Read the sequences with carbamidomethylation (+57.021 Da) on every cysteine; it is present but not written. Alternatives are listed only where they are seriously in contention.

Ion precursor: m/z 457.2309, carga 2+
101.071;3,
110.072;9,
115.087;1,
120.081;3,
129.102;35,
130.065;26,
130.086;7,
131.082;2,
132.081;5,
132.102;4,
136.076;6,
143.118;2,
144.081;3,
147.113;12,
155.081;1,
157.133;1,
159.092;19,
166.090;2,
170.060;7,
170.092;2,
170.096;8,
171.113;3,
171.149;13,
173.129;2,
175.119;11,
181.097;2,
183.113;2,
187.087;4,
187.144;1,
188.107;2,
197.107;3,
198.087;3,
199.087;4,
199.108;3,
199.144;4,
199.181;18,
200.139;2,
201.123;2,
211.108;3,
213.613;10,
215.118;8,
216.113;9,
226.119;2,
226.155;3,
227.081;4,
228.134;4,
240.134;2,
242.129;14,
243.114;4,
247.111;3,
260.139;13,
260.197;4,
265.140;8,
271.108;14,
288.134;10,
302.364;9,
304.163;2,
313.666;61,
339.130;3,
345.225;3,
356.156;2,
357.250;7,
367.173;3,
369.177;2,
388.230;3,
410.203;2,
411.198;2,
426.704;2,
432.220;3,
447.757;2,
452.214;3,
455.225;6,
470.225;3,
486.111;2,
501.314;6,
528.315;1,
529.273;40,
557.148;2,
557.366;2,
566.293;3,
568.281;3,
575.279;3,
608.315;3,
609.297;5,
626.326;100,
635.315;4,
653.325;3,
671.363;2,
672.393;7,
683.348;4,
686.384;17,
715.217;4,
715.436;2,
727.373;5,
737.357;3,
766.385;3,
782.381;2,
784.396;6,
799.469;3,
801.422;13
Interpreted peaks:
y5	626.326
y5++	313.666
y4	529.273
imm. W	159.092
a2	260.139
y1	175.119
b2	288.134
y4++	265.140
y5-NH3	609.297
y6	727.373
y3	432.220
y5-H2O	608.315
int(PPQE)	452.214
b3-H2O	367.173
imm. Q	101.071
y2	304.163
Assignment: WTPPQER, very strong
Theoretical neutral mass: 912.4454 Da
Mass error: +2.1 ppm
Matched intensity: 40%
Bond coverage: 6 of 6
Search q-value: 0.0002
Residues the ladder does not order: none

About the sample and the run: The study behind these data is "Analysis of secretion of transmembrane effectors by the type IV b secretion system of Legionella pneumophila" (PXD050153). The sample was sourced from Legionella pneumophila. Peptides were generated by digestion with trypsin. Spectra from Q Exactive, fragmentation method HCD.